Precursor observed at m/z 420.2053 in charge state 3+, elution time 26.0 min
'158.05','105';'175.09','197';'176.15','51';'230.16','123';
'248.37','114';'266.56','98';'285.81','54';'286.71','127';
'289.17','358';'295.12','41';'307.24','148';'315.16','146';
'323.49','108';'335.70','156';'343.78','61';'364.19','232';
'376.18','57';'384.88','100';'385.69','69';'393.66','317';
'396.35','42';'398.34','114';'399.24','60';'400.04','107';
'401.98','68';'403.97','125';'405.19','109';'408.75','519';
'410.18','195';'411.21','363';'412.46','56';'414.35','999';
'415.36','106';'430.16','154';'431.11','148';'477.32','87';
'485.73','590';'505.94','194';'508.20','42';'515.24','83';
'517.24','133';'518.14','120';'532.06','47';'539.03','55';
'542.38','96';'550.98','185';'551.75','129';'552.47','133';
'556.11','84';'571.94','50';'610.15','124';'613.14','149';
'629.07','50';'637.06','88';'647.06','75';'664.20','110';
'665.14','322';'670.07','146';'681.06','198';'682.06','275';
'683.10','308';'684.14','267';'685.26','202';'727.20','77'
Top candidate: (tmt)-YYGGGNEGGR
Chance of being right: 99%
Chemical formula: C51[13C]4H80N15[15N]O18
Mass error: -0.0 ppm
Intensity explained: 27%
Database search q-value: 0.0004
Protein match: Heterogeneous nuclear ribonucleoprotein L (Hnrnpl, Q8R081)
Protein positions: 47-56
Measured neutral mass: 1257.594 Da
Interpreted peaks:
175.09 → y1
289.17 → y3
532.06 → y5
266.56 → y5++
295.12 → y6++
727.20 → b5
364.19 → b5++
485.73 → b7++
158.05 → y1-NH3
414.35 → p-H2O+++

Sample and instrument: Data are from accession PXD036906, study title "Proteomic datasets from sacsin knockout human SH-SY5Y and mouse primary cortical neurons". Taxonomy: Mus musculus. Proteins were proteolysed with trypsin. Acquired with CID fragmentation. MS2 resolution: low (0.5 m/z tolerance).